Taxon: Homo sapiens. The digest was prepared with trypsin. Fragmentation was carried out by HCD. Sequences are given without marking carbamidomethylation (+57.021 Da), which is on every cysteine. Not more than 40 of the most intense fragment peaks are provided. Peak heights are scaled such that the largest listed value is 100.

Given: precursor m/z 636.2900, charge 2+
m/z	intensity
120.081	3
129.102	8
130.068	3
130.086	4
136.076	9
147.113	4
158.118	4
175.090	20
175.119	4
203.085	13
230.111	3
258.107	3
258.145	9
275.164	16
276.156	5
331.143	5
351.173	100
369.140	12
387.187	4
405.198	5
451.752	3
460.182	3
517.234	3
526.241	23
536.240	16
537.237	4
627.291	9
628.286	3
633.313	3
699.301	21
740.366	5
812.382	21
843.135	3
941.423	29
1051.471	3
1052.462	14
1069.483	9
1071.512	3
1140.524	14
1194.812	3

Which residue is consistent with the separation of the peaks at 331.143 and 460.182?
The step is 129.039; glutamate (E) has residue mass 129.043 and matches it.

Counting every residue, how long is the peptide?
10 residues long.

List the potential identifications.
MAQELYMEQ[+0.9840]K
How sure: secure

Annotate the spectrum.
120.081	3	unassigned
129.102	8	y1-H2O
130.068	3	unassigned
130.086	4	y1-NH3
136.076	9	immonium Y
147.113	4	y1
158.118	4	unassigned
175.090	20	a2
175.119	4	unassigned
203.085	13	b2
230.111	3	int QE-CO
258.107	3	int QE
258.145	9	y2-H2O
275.164	16	unassigned
276.156	5	y2
331.143	5	b3
351.173	100	unassigned
369.140	12	unassigned
387.187	4	y3-H2O
405.198	5	y3
451.752	3	unassigned
460.182	3	b4
517.234	3	unassigned
526.241	23	y8-H2O++
536.240	16	y4
537.237	4	int ELYM
627.291	9	unassigned
628.286	3	unassigned
633.313	3	unassigned
699.301	21	y5
740.366	5	unassigned
812.382	21	y6
843.135	3	unassigned
941.423	29	y7
1051.471	3	y8-H2O
1052.462	14	y8-NH3
1069.483	9	y8
1071.512	3	unassigned
1140.524	14	y9
1194.812	3	unassigned

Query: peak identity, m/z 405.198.
The signal at m/z 405.198 corresponds to y3, namely the last 3 residues (EQK), charge 1+.

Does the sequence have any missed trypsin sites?
The peptide contains none.

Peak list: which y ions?
y1, y2, y3, y4, y5, y6, y7, y8 and y9.